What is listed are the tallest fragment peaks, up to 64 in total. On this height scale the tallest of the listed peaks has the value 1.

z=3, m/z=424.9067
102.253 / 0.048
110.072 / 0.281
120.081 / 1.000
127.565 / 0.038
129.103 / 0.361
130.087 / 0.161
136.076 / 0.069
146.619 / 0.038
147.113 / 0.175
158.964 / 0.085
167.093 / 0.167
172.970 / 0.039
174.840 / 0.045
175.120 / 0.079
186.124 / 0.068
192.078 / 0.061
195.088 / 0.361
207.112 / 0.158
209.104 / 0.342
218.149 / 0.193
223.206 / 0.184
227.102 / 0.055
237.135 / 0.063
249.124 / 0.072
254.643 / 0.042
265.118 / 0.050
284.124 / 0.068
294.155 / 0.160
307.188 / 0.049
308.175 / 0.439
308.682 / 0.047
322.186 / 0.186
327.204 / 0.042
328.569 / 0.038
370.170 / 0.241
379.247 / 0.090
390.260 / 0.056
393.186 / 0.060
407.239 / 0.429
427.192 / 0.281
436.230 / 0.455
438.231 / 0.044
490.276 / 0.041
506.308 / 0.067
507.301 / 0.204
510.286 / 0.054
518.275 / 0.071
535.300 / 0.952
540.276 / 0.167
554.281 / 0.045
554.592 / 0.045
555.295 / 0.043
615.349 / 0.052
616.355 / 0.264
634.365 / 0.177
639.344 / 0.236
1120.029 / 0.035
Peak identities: 370.170 y3 +HVD, 427.192 y4 +G, 540.276 y5 +I, 639.344 y6 +V, 209.104 b2 +AH, 322.186 b3 +I, 436.230 b4 +N, 535.300 b5 +V, 634.365 b6 +V, 518.275 b5-NH3, 616.355 b6-H2O, 308.682 b6-H2O^2, 507.301 a5, 294.155 internal GHV, 327.204 internal INV, 407.239 internal VIGH, 110.072 imm. H
Match: AHINVVVIGHVD [almost certain]
PTMs: none | Molecular formula: C57H93N17O16 | Theoretical neutral mass: 1271.6986 Da | Bond coverage: 8 of 11 | Neutral mass: 1271.698 Da | Cleavage: one end was not made by the enzyme

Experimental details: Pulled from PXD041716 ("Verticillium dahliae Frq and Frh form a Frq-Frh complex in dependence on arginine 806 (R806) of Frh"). Species sampled: Verticillium dahliae JR2. Protease used: trypsin. Source instrument: Q Exactive HF. The software merged each recognised isotope cluster into one peak at charge 1.